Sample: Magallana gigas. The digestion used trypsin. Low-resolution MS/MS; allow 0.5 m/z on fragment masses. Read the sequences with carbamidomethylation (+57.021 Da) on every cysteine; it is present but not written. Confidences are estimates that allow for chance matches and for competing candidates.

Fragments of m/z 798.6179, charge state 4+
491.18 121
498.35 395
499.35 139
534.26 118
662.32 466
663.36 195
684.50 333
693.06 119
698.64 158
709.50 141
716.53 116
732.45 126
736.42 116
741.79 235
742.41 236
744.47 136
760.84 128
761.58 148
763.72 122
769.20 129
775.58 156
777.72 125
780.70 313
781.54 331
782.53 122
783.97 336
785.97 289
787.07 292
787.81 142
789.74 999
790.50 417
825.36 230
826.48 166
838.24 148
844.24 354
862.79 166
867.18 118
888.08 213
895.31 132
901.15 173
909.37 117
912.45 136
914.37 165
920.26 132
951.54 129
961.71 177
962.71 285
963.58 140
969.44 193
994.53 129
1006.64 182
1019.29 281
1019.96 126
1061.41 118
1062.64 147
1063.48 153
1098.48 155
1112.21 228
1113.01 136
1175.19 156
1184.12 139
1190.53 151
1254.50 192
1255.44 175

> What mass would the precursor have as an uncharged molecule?
Evaluating 4 × (m/z − 1.00728) gives 3190.442 Da.

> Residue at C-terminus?
Residue: arginine (R).

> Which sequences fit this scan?
* LKDAEFADPYKPAAEQFDGEGSYGNGGAMR [99%]

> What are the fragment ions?
- 491.18: y5
- 662.32: y7
- 663.36: y7 isotope
- 709.50: y14++
- 775.58: b7
- 789.74: b22+++
- 825.36: y8
- 844.24: b23+++
- 888.08: b16++
- 912.45: y9
- 961.71: b17++
- 969.44: y10
- 1019.29: b18++
- 1098.48: y11
- 1112.21: b20++
- 1184.12: b22++

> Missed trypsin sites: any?
The chain stayed uncut after K2, which makes 1.

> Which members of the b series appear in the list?
b7, b16, b17, b18, b20, b22 and b23.

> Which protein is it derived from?
ADP-ribosylhydrolase ARH3 (A0A8W8ISW5), residues 122 to 151 (other genes whose proteins hold it: 2).

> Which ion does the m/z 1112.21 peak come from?
m/z 1112.21, ion b20++, the first 20 residues (LKDAEFADPYKPAAEQFDGE), charge 2+.